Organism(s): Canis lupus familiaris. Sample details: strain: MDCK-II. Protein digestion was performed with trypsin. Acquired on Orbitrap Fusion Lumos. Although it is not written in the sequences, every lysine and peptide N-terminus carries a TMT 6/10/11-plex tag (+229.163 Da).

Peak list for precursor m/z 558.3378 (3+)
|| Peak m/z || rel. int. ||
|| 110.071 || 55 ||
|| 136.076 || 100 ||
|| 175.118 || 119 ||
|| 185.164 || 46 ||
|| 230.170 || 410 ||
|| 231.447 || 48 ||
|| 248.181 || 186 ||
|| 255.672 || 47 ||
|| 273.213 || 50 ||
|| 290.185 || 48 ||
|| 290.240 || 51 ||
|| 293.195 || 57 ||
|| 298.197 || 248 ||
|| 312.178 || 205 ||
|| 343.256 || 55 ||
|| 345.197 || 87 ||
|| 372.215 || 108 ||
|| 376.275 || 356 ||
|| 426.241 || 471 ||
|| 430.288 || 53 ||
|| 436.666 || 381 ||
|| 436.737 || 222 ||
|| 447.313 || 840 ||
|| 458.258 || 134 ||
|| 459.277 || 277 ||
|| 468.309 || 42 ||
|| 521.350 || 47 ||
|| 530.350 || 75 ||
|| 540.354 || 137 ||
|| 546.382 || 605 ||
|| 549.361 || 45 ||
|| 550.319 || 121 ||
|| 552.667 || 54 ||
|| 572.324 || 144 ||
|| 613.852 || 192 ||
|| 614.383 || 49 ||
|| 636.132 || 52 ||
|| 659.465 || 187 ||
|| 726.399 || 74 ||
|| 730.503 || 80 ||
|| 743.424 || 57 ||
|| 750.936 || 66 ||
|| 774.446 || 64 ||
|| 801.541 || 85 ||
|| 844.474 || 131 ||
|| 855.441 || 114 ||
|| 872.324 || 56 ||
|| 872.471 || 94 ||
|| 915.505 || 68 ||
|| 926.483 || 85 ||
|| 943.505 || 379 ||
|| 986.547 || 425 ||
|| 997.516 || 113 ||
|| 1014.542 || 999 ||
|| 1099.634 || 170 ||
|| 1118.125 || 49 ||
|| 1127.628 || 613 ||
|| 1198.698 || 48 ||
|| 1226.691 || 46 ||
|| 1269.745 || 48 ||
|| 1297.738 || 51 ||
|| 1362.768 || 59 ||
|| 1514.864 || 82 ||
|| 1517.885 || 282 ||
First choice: VREEEAALVAK
Reliability: near certain
Modified residues: only the fixed ones | Calculated monoisotopic mass: 1671.9925 Da | Explained intensity: 63% | Measured neutral mass: 1671.992 Da | Residues whose order the peaks leave open: V1-E3
Identified fragments: 230.170 -> intact tag; 372.215 -> b4++; 376.275 -> y1; 430.288 -> y2-NH3; 436.737 -> b5++; 447.313 -> y2; 468.309 -> b2-NH3; 546.382 -> y3; 552.667 -> precursor-NH3+++; 613.852 -> b9++; 614.383 -> b3; 659.465 -> y4; 726.399 -> b4-NH3; 730.503 -> y5; 743.424 -> b4; 801.541 -> y6; 844.474 -> a5; 855.441 -> b5-NH3; 872.471 -> b5; 915.505 -> a6; 926.483 -> b6-NH3; 943.505 -> b6; 986.547 -> a7; 997.516 -> b7-NH3; 1014.542 -> b7; 1099.634 -> a8; 1127.628 -> b8; 1198.698 -> a9; 1226.691 -> b9; 1269.745 -> a10; 1297.738 -> b10